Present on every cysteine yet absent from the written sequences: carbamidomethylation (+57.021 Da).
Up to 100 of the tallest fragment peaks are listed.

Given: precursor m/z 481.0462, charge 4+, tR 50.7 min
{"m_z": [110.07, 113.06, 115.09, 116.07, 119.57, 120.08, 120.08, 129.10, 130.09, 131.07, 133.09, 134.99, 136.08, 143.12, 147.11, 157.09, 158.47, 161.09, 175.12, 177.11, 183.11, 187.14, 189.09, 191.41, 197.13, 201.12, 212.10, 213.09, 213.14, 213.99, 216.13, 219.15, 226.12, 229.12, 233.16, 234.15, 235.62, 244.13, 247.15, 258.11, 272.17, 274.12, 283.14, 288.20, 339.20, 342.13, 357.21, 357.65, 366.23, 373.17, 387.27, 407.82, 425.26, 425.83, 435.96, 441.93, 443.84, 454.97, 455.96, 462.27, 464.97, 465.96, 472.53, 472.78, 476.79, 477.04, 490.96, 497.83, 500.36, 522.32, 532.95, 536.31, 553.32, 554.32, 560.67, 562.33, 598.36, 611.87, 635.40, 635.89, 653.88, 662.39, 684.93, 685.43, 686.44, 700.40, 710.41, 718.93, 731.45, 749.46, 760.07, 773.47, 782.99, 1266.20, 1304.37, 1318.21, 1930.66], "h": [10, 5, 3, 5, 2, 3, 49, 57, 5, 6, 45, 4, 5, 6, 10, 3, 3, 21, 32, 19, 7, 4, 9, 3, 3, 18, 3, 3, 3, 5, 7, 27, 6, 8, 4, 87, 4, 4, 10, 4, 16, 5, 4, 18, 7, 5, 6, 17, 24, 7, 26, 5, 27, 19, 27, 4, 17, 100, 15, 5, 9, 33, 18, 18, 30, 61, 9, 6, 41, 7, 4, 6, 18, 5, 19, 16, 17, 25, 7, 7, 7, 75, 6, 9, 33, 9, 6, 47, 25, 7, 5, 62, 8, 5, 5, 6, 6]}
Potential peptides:
1) KLDKLTVLRMAVQHLR [confident, 99%]
PTMs: none | Calculated mass: 1920.1455 Da | Explained intensity: 30% | Bonds covered: 12 of 15 | Organism: Homo sapiens | Neutral mass: 1920.156 Da
What each peak is: 110.07 imm. H | 175.12 y1 | 213.14 y3 2+ | 288.20 y2 | 339.20 b3-H2O | 357.21 b3 | 425.26 y3 | 441.93 y11 3+ | 476.79 p-NH3 4+ | 477.04 p-NH3 4+ iso1 | 522.32 y13 3+ | 553.32 y4 | 560.67 y14 3+ | 562.33 y9 2+ | 598.36 y15 3+ | 611.87 y10 2+ | 635.40 b11 2+ | 653.88 y11-NH3 2+ | 662.39 y11 2+ | 684.93 b12 2+ | 685.43 b12 2+ iso1 | 710.41 y12-NH3 2+ | 718.93 y12 2+

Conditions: Material from Homo sapiens was analysed. The protease here was trypsin. Fragmentation by HCD.